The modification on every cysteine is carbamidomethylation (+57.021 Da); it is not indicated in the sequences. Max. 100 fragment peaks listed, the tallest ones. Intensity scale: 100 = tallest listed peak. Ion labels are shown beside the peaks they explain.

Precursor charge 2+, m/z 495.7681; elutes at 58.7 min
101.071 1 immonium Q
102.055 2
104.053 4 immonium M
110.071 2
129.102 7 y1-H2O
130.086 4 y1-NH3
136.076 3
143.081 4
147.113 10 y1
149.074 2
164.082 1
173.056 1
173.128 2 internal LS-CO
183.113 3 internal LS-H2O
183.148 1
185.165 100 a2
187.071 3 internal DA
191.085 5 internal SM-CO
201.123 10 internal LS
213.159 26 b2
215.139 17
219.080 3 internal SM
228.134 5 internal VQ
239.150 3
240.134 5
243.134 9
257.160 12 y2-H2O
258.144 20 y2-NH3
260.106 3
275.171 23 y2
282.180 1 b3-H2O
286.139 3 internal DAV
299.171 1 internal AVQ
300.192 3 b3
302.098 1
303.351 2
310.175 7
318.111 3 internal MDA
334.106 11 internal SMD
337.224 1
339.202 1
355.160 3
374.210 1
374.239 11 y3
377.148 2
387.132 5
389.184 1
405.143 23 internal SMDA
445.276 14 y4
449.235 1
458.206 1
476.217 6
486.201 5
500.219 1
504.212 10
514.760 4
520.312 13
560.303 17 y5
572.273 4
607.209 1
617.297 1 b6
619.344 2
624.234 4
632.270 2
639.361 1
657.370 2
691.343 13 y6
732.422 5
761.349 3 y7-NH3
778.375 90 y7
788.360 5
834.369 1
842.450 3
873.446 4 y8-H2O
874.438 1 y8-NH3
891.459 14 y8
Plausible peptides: {"VLSMDAVQK": "99%"}
Mods: none | Calculated mass: 989.5216 Da | Precursor error: +0.1 ppm | Matched intensity: 75% | Precursor neutral mass: 989.522 Da | Residues whose order the peaks leave open: none

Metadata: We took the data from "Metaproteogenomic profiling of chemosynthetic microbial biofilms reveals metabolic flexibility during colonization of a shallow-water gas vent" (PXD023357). Proteins extracted in Laemmli buffer with DTT, sonication, 95 °C, then urea; SDS-PAGE in-gel tryptic digest; label-free nanoLC-MS/MS on C18 with Q Exactive HF, data-dependent top-20 HCD; X!Tandem search against metagenomes. Recorded for this sample: organism: microbial mat metagenome (Epsilon- and Gammaproteobacteria); material: filamentous microbial biofilm; setting: shallow-water marine gas vent, about 3 m depth; extract: total protein, Laemmli buffer and urea, in-gel trypsin digest; method: label-free nanoLC-MS/MS, C18, Q Exactive HF, data-dependent acquisition. Digestion protease: trypsin.